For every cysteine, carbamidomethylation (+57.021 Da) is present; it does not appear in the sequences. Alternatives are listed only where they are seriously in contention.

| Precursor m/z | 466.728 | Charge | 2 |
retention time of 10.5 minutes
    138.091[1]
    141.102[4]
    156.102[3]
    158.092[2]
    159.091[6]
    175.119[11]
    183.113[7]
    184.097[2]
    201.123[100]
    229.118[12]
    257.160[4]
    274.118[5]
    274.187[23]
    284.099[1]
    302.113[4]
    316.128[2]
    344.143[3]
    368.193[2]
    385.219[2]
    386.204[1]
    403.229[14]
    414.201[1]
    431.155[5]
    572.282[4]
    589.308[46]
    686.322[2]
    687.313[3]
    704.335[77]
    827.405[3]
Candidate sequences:
* DLDWEVR	confident
Modified residues: none
Formula: C41H61N11O14
Monoisotopic mass: 931.4399 Da
Explained intensity: 93%
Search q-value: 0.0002
Neutral mass: 931.441 Da
Residues whose order the peaks leave open: D1-L2
Fragment annotation: 201.123 is a2; 704.335 is y5; 589.308 is y4; 274.187 is y2; 403.229 is y3; 229.118 is b2; 175.119 is y1; 159.091 is immonium W; 431.155 is DWE internal; 274.118 is DW-CO internal; 572.282 is y4-NH3; 302.113 is DW internal; 257.160 is y2-NH3; 687.313 is y5-NH3; 344.143 is b3; 686.322 is y5-H2O; 158.092 is y1-NH3; 385.219 is y3-H2O; 316.128 is WE internal; 386.204 is y3-NH3

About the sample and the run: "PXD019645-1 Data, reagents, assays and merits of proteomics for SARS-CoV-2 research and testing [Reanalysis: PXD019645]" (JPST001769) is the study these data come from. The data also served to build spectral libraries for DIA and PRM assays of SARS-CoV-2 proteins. Digested with trypsin. The experiment used Orbitrap Fusion Lumos as its mass spectrometer.